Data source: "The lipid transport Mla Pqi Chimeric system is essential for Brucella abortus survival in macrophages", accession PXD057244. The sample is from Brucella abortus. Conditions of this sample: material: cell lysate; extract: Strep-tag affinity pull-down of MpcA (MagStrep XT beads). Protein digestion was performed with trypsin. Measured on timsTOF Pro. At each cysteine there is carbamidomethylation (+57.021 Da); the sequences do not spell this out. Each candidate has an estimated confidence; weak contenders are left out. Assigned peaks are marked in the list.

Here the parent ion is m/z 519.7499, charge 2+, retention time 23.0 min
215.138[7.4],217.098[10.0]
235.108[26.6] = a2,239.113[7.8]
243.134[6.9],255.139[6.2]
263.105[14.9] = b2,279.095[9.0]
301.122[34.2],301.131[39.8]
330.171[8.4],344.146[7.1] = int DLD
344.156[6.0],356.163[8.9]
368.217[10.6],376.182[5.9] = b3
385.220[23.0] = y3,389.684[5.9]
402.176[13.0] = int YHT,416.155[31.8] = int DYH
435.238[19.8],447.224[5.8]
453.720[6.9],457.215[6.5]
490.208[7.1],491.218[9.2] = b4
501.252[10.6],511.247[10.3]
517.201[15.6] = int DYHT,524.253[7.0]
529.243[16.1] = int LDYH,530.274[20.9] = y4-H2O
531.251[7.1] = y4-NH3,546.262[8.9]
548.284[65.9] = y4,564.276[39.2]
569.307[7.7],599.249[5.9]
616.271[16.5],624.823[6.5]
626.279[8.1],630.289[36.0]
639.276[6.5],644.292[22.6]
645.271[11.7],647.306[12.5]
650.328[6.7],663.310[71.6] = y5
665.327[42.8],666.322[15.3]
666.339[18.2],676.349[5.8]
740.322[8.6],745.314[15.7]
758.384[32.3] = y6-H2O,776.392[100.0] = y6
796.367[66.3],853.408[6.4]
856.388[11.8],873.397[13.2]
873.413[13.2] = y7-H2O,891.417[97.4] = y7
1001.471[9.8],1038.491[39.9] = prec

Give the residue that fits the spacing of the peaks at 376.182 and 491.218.
The spacing comes out at 115.036. That corresponds to aspartate (D), residue mass 115.027.

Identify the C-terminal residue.
Lysine, symbol K.

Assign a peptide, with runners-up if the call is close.
FDLDYHTK [very high, 99%]
Another precursor seems to contribute: ELMTEYPR [z=2] - 243.13 b2; 435.24 y3; 564.28 y4; 665.33 y5; 796.37 y6